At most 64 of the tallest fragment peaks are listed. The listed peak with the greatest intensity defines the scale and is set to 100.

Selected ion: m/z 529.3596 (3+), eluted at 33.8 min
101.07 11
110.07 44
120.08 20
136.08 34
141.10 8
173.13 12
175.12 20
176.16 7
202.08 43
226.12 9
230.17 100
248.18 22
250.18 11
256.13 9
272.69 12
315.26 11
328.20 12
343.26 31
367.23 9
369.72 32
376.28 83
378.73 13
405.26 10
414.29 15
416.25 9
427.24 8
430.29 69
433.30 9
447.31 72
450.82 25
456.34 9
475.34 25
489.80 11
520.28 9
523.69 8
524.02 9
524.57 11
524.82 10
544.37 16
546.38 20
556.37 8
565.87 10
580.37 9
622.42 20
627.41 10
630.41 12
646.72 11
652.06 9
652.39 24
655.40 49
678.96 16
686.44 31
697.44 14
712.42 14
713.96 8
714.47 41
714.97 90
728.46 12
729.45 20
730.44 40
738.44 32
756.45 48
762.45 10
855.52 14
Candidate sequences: {"[TMT6plex]-LLSK[TMT6plex]PNVK[TMT6plex]": "98%"}
PTMs: a TMT 6/10/11-plex tag on the N-terminus, a TMT 6/10/11-plex tag on K4 and a TMT 6/10/11-plex tag on K8 | Formula: C65[13C]12H135N14[15N]3O17 | Theoretical neutral mass: 1585.0535 Da | Precursor error: +2.2 ppm | Bond coverage: 5 of 7 | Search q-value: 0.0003 | Protein: MAGUK p55 subfamily member 7 (Mpp7, Q5U2Y3) | Location: 98-105 | Observed mass: 1585.057 Da
Ions assigned:
101.07 11 unassigned
110.07 44 unassigned
120.08 20 unassigned
136.08 34 unassigned
141.10 8 unassigned
173.13 12 unassigned
175.12 20 unassigned
176.16 7 unassigned
202.08 43 unassigned
226.12 9 unassigned
230.17 100 intact tag
248.18 22 unassigned
250.18 11 unassigned
256.13 9 unassigned
272.69 12 unassigned
315.26 11 a1
328.20 12 unassigned
343.26 31 b1
367.23 9 unassigned
369.72 32 unassigned
376.28 83 y1
378.73 13 unassigned
405.26 10 unassigned
414.29 15 unassigned
416.25 9 unassigned
427.24 8 unassigned
430.29 69 unassigned
433.30 9 unassigned
447.31 72 unassigned
450.82 25 b4++
456.34 9 b2
475.34 25 y2
489.80 11 unassigned
520.28 9 unassigned
523.69 8 p-NH3+++
524.02 9 p-NH3+++ iso1
524.57 11 unassigned
524.82 10 unassigned
544.37 16 unassigned
546.38 20 unassigned
556.37 8 b6++
565.87 10 y6++
580.37 9 unassigned
622.42 20 y7++
627.41 10 unassigned
630.41 12 unassigned
646.72 11 unassigned
652.06 9 unassigned
652.39 24 unassigned
655.40 49 unassigned
678.96 16 unassigned
686.44 31 y4
697.44 14 unassigned
712.42 14 unassigned
713.96 8 unassigned
714.47 41 unassigned
714.97 90 unassigned
728.46 12 unassigned
729.45 20 unassigned
730.44 40 unassigned
738.44 32 unassigned
756.45 48 unassigned
762.45 10 unassigned
855.52 14 unassigned

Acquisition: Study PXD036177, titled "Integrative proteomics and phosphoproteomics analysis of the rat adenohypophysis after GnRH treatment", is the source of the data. The sample under study is from Rattus norvegicus. The sample: material: adenohypophysis; multiplexed conditions: negative control and GnRH (gonadorelin) treated. Digestion was done with trypsin. Fragmentation was carried out by HCD, with Q Exactive HF as the instrument.